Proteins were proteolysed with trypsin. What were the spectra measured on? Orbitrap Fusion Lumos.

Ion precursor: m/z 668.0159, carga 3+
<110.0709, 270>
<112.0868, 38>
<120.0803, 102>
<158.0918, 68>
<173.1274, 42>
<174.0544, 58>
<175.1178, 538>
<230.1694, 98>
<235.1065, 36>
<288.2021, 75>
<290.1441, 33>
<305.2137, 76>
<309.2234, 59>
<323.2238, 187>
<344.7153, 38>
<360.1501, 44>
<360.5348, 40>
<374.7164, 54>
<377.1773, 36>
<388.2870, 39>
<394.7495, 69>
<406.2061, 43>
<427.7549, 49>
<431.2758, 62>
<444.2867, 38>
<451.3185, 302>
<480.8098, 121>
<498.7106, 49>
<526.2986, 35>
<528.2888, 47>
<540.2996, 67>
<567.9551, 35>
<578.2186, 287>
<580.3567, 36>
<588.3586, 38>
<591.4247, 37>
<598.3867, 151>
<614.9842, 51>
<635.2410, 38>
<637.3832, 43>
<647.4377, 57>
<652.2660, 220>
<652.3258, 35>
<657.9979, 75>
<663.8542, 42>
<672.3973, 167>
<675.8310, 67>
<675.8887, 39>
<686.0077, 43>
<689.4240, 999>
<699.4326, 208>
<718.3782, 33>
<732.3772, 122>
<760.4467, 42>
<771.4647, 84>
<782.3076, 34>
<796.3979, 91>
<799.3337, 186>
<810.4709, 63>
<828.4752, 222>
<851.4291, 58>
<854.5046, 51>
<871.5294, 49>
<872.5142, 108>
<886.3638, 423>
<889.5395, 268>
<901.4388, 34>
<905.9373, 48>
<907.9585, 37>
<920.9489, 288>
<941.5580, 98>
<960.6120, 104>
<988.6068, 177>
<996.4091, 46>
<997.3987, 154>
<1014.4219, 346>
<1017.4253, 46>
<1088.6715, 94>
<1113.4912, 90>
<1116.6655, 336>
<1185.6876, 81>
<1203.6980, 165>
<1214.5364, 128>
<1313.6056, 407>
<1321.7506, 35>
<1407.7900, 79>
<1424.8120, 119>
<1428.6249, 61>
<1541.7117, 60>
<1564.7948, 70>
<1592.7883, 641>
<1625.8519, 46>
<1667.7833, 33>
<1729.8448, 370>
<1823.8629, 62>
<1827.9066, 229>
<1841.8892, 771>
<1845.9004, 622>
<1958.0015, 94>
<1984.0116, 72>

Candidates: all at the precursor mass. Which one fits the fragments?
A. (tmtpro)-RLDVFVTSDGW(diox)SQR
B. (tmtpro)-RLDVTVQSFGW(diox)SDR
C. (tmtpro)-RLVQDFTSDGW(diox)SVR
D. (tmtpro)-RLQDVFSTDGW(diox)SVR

Answer: B
Matched b and y ion counts: 8 for A, 22 for B, 5 for C and 5 for D.

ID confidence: high, 90%
Fragment ions:
y1 +R: 175.1178
y2 +D: 290.1441
y3 +S: 377.1773
y5 +GW(diox): 652.2660
y6 +F: 799.3337
y7 +S: 886.3638
y8 +Q: 1014.4219
y9 +V: 1113.4912
y10 +T: 1214.5364
y11 +V: 1313.6056
y12 +D: 1428.6249
y13 +L: 1541.7117
b3 +(tmtpro)-RLD: 689.4240
b4^2+ +V: 394.7495
b5 +T: 889.5395
b6 +V: 988.6068
b7 +Q: 1116.6655
b8 +S: 1203.6980
b9^2+ +F: 675.8887
b10 +G: 1407.7900
b11 +W(diox): 1625.8519
b13 +SD: 1827.9066
y1-NH3: 158.0918
y3-NH3: 360.1501
y4-NH3: 578.2186
y5-NH3: 635.2410
y6-NH3: 782.3076
y8-H2O: 996.4091
y8-NH3: 997.3987
y8-H2O^2+: 498.7106
b3-NH3: 672.3973
b4-NH3: 771.4647
b5-H2O: 871.5294
b5-NH3: 872.5142
b8-H2O: 1185.6876
a6: 960.6120
a7: 1088.6715
int(SF): 235.1065
immonium R-NH3: 112.0868
immonium F: 120.0803
tag ion: 305.2137